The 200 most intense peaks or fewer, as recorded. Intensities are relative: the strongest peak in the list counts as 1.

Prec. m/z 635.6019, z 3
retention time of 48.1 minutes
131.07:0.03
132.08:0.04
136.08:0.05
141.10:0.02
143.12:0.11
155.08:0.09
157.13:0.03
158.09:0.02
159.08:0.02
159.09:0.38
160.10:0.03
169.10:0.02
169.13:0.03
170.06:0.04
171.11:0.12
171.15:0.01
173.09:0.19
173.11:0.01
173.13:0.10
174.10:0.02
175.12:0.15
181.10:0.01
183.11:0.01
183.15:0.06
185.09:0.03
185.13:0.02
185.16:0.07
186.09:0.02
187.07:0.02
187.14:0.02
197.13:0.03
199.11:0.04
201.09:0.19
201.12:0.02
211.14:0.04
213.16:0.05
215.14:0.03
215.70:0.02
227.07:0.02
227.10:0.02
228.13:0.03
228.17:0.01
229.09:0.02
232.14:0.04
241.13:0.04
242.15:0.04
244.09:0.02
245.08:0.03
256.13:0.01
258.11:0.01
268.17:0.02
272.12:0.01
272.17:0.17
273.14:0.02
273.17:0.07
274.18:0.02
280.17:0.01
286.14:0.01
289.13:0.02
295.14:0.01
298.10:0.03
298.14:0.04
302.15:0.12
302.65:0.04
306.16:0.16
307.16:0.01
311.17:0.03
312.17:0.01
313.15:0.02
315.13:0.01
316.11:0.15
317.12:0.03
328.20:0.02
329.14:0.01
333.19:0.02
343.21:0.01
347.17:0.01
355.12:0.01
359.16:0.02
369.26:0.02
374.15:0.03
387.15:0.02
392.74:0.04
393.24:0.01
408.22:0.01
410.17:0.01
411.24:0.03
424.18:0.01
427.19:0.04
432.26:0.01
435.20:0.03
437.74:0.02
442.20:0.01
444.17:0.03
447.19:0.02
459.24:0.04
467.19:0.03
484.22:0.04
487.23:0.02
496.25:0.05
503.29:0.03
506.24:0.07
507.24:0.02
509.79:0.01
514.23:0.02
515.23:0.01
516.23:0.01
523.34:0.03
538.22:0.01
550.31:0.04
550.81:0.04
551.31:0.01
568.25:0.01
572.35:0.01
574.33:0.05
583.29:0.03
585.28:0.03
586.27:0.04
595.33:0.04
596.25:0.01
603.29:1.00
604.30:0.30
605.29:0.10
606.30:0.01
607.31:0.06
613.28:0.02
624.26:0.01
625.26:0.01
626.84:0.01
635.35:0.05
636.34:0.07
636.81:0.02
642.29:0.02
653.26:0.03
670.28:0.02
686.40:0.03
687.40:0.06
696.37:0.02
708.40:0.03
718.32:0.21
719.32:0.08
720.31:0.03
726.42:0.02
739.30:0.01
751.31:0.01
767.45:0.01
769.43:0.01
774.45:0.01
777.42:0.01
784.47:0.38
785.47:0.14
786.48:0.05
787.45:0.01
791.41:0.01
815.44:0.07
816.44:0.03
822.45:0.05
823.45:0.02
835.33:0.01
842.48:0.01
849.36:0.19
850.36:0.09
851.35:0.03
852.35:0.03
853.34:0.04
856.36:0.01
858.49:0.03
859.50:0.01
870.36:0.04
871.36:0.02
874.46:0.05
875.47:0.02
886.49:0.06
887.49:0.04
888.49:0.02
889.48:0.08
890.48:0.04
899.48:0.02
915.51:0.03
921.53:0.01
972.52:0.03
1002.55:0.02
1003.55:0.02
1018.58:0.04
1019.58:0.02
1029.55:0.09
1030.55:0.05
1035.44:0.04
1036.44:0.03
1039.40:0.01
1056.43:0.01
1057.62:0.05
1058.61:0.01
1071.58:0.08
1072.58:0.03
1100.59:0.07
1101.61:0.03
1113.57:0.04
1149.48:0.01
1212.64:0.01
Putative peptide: AEDAGPTNNWMDPAEMR
Reliability: very high, 99%
Calculated monoisotopic mass: 1903.7829 Da; Matched intensity: 48%; Cleavages seen: 13 of 16; Protein: Phosphoenolpyruvate carboxykinase [GTP] (pckG, Q0RCJ7); Location: 94-110
Marked peaks: 603.29 is y5; 159.09 is imm(W); 604.30 is y5 iso1; 718.32 is y6; 173.09 is a2; 849.36 is y7; 201.09 is b2; 306.16 is y2; 175.12 is y1; 316.11 is b3; 302.15 is y5++; 605.29 is y5 iso2; 850.36 is y7 iso1; 155.08 is internal GP; 719.32 is y6 iso1; 506.24 is y4; 870.36 is b9; 586.27 is y5-NH3; 298.14 is internal PAE; 1035.44 is y8; 853.34 is b9-NH3; 427.19 is internal PTNN; 199.11 is internal PT; 302.65 is y5++ iso1; 160.10 is imm(W) iso1; 435.20 is y3; 444.17 is b5; 245.08 is internal ED; 1036.44 is y8 iso1; 317.12 is b3 iso1; 585.28 is y5-H2O; 298.10 is b3-H2O; 158.09 is y1-NH3; 613.28 is internal PTNNW; 289.13 is y2-NH3; 244.09 is internal DAG; 387.15 is b4; 141.10 is internal PA-CO; 159.08 is internal DA-CO; 313.15 is internal PTN; 871.36 is b9 iso1; 229.09 is internal NN; 359.16 is a4; 187.07 is internal DA; 174.10 is a2 iso1; 227.07 is internal ED-H2O; 507.24 is y4 iso1; 169.10 is internal PA; 751.31 is y13-NH3++; 1149.48 is y9; 624.26 is b7-H2O; 181.10 is internal PT-H2O; 307.16 is y2 iso1; 256.13 is internal GPT; 295.14 is internal PTN-H2O; 606.30 is y5 iso3
Likely also present: GIAGGMPLAAVTGR (2+, m/z 635.85): 171.11 is b2; 232.14 is y2; 242.15 is b3; 333.19 is y3; 432.26 is y4; 487.23 is b6; 503.29 is y5; 574.33 is y6; 784.47 is y8; 915.51 is y9; 972.52 is y10; 1029.55 is y11; 1100.59 is y12

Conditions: The sample was obtained from Frankia alni ACN14a. The sample: strain: ACN14a. Proteolytic enzyme: trypsin. Analysis was carried out on Q Exactive.